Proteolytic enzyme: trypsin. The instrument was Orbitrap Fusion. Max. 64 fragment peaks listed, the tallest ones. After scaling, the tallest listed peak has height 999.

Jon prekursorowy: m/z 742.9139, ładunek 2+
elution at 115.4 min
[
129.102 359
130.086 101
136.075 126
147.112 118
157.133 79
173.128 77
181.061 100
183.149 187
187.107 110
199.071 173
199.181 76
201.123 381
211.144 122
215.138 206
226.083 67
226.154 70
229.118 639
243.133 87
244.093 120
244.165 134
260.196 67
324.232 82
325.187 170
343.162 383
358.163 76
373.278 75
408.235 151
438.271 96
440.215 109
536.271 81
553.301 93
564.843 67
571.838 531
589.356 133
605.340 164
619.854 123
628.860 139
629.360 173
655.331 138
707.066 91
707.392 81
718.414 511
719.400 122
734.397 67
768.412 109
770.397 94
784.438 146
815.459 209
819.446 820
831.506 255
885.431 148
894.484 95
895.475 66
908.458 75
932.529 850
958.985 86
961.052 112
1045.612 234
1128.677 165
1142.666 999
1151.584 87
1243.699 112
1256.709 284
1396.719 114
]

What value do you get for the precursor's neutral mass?
(m/z − 1.00728) × 2 = 1483.813 Da.

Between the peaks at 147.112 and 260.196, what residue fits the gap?
A residue mass of 113.084, that of leucine or isoleucine (L/I), matches the observed gap of 113.084.

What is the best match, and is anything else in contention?
VENPILTETDLLK - 99%

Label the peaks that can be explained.
147.112: y1 | 260.196: y2 | 373.278: y3 | 589.356: y5 | 819.446: y7 | 932.529: y8 | 1045.612: y9 | 1142.666: y10 | 571.838: y10++ | 1256.709: y11 | 628.860: y11++ | 229.118: b2 | 343.162: b3 | 440.215: b4 | 553.301: b5 | 129.102: y1-H2O | 130.086: y1-NH3 | 619.854: y11-H2O++ | 536.271: b5-NH3 | 201.123: a2 | 734.397: precursor-NH3++ | 183.149: internal PI-CO | 211.144: internal PI | 215.138: internal LT | 226.083: internal EN-H2O | 244.093: internal EN | 325.187: internal NPI | 438.271: internal NPIL | 629.360: y11++ isotope